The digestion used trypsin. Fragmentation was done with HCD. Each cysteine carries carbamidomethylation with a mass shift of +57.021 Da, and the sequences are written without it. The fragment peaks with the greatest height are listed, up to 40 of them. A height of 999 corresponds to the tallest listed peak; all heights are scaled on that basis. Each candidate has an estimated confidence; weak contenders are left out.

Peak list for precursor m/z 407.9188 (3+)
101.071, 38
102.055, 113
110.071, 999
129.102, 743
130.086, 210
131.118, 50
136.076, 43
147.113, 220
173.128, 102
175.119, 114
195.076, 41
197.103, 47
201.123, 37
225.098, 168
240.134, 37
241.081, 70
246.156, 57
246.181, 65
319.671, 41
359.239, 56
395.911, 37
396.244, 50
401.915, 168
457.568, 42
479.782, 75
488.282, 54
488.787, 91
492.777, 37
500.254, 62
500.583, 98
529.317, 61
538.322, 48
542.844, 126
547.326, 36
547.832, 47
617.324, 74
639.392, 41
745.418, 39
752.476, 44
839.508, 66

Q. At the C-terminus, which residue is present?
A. K, that is, lysine.

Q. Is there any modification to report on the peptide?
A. The answer is no.

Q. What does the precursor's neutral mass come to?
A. Subtract 1.00728 from the m/z and multiply the result by 3: 1220.735 Da.

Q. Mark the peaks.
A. 147.113 is y1, 246.181 is y2, 542.844 is y10++, 225.098 is b2, 319.671 is b6++, 488.787 is b9++, 538.322 is b10++, 129.102 is y1-H2O, 130.086 is y1-NH3, 479.782 is b9-H2O++, 529.317 is b10-H2O++, 197.103 is a2, 401.915 is precursor-H2O+++, 173.128 is int(SL-CO), 201.123 is int(SL), 110.071 is imm(H)

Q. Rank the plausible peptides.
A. {"HSLSGRPLKVK": 0.99}

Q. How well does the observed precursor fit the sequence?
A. With a calculated m/z of 407.9191, the error comes to -0.6 ppm.